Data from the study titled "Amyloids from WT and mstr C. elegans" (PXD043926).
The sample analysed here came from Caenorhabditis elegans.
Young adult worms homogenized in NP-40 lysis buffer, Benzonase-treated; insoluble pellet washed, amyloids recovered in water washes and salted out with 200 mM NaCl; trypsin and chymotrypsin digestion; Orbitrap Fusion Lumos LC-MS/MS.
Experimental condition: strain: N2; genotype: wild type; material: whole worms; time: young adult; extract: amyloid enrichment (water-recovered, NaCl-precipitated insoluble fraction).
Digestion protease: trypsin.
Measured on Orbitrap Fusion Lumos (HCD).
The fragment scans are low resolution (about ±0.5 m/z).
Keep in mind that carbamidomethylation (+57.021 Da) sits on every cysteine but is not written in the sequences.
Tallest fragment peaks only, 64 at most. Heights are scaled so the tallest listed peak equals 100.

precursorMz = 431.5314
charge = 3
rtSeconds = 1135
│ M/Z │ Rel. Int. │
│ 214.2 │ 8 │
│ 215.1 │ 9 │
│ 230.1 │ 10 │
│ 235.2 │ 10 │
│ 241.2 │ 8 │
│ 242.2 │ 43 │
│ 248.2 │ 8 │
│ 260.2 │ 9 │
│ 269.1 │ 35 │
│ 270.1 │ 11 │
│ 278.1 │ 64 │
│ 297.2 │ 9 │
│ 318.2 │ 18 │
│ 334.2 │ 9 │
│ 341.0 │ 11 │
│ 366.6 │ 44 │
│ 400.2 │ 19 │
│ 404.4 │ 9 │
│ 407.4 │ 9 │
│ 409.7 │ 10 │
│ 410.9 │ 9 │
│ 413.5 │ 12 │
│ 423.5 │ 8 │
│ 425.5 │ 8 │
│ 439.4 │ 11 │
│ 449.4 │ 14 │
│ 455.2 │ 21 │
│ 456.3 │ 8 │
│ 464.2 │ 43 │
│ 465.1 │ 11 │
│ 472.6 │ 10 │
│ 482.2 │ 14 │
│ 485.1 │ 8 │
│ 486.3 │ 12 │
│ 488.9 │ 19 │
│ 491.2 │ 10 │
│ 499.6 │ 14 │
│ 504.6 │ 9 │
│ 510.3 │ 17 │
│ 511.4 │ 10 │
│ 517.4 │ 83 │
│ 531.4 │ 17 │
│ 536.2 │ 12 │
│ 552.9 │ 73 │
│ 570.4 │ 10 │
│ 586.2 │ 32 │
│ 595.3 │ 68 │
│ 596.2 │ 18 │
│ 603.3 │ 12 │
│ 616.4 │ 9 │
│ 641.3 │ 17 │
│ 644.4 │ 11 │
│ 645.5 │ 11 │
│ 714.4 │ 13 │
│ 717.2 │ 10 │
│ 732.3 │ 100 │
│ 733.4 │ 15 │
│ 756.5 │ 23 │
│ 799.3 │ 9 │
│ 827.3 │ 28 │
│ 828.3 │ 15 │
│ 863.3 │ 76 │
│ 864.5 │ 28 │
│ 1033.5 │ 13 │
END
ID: STAGIMHMGEMK
Certainty: 0.99
Mods: none; Elemental formula: C52H89N15O17S3; Calculated mass: 1291.5723 Da; Mass error: +0.1 ppm; Share of listed intensity explained: 54%; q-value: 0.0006; Source protein: Myosin-3 (myo-3, P12844); Residues: 355-366; Species: Caenorhabditis elegans; Observed mass: 1291.572 Da; Stretches of unproven order: G9-E10, M11-K12
Interpreted peaks:
732.3	y(6)
517.4	y(9)^2+
863.3	y(7)
552.9	y(10)^2+
595.3	y(5)
278.1	y(2)
366.6	y(6)^2+
464.2	y(4)
242.2	b(3)-18
864.5	y(7) isotope
488.9	y(8)^2+
596.2	y(5) isotope
733.4	y(6) isotope
1033.5	y(9)
603.3	y(11)^2+
465.1	y(4) isotope
260.2	b(3) or y(2)-18